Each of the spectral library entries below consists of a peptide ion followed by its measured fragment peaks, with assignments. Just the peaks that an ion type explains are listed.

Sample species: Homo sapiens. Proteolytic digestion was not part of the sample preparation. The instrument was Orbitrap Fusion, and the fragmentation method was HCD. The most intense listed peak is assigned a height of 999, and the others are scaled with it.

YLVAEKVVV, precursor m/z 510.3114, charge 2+
84.044	65	imm(E-H2O)
84.081	191	imm(K-NH3)
86.096	874	imm(L/I)
102.055	53	imm(E)
118.086	221	y1
136.076	999	imm(Y)
143.118	116	int. VA-CO
171.113	104	int. VA
185.165	39	int. LV-CO
201.087	39	int. AE
213.160	40	int. LV
217.155	80	y2
228.170	25	int. KV
240.135	131	int. EK-H2O
249.160	655	a2
258.145	52	int. EK
277.155	465	b2
300.156	67	int. VAE
322.703	91	y6++
327.240	28	int. KVV
329.182	48	int. AEK
339.203	26	int. EKV-H2O
357.214	42	int. EKV
372.237	38	y7++
376.223	95	b3
428.251	204	int. VAEK
444.319	41	y4
447.261	28	b4
451.771	66	b8++
573.361	67	y5
576.303	32	b5
626.387	142	y6-H2O
644.398	360	y6
743.466	462	y7
803.466	143	b7
902.535	168	b8
ID confidence: 0.99

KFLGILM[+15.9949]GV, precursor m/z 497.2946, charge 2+
84.081	444	imm(K-NH3)
86.096	999	imm(L/I)
118.086	125	y1
120.081	74	imm(F)
143.118	53	int. LG-CO
157.097	28	y2-H2O
171.113	31	int. LG
175.108	292	y2
205.064	30	int. M[+15.9949]G
248.176	25	a2
258.145	52	y3-CH4SO
261.127	74	int. LM[+15.9949]
261.160	33	int. FL
276.171	38	b2
284.197	50	int. LGI
318.149	27	int. LM[+15.9949]G
318.181	44	int. FLG
322.143	155	y3
361.260	24	a3
371.227	26	y4-CH4SO
371.246	29	b3-H2O
389.255	107	b3
410.244	65	b7++
431.232	26	int. GILM[+15.9949]
435.227	305	y4
446.277	64	b4
465.295	100	precursor-CH4SO++
488.289	48	precursor-H2O++
531.366	77	a5
559.361	460	b5
605.333	98	y6
644.449	35	a6
672.444	246	b6
718.416	51	y7
755.481	59	b7-CH4SO
801.482	31	y8-CH4SO
819.479	252	b7
876.502	60	b8
ID confidence: 0.99